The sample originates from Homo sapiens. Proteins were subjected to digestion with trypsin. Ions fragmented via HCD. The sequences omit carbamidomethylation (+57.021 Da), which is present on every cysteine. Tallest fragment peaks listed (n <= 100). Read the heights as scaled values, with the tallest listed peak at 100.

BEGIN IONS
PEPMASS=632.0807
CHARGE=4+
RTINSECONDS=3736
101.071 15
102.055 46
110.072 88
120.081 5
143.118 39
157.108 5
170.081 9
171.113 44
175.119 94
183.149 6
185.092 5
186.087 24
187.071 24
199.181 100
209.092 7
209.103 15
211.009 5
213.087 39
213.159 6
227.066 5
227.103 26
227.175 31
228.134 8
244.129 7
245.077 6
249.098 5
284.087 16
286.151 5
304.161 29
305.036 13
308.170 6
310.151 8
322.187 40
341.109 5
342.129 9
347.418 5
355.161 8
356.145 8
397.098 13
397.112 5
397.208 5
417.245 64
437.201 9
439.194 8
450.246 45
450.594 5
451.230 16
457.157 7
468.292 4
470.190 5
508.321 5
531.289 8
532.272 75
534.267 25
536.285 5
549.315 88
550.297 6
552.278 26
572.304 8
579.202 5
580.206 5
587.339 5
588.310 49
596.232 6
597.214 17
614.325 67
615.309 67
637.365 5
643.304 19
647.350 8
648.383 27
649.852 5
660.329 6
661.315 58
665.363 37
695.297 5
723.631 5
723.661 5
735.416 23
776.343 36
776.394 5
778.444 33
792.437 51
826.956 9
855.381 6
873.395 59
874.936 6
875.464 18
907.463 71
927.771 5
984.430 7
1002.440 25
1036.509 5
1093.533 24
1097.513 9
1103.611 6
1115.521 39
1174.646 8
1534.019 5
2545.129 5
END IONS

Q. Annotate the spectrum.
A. [(102.06, "imm. E"), (110.07, "imm. H"), (157.11, "y1-H2O"), (175.12, "y1"), (185.09, "internal PD-CO"), (187.07, "internal DA"), (199.18, "a2"), (209.09, "internal EP-H2O"), (209.10, "internal AH"), (213.09, "internal PD"), (213.16, "internal VL"), (227.07, "internal DE-H2O"), (227.10, "internal EP"), (227.18, "b2"), (245.08, "internal DE"), (286.15, "y2-H2O"), (304.16, "y2"), (308.17, "internal AHV"), (310.15, "internal TAH"), (342.13, "internal EPD"), (397.21, "internal PLDA"), (417.25, "y3"), (437.20, "y7++"), (439.19, "internal TAHE"), (451.23, "internal AHEL"), (457.16, "internal PDED"), (532.27, "y4"), (534.27, "internal PLDAH"), (637.37, "a6"), (643.30, "y5-H2O"), (647.35, "b6-H2O"), (661.32, "y5"), (665.36, "b6"), (776.34, "y6"), (778.44, "b7"), (826.96, "b15++"), (855.38, "y7-H2O"), (873.40, "y7"), (984.43, "y8-H2O"), (1002.44, "y8"), (1097.51, "y9-H2O"), (1103.61, "b10"), (1115.52, "y9"), (1174.65, "b11")]

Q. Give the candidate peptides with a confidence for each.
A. LLTAHELPLDAHVLEPDEDLQ(+0.98)R (99%)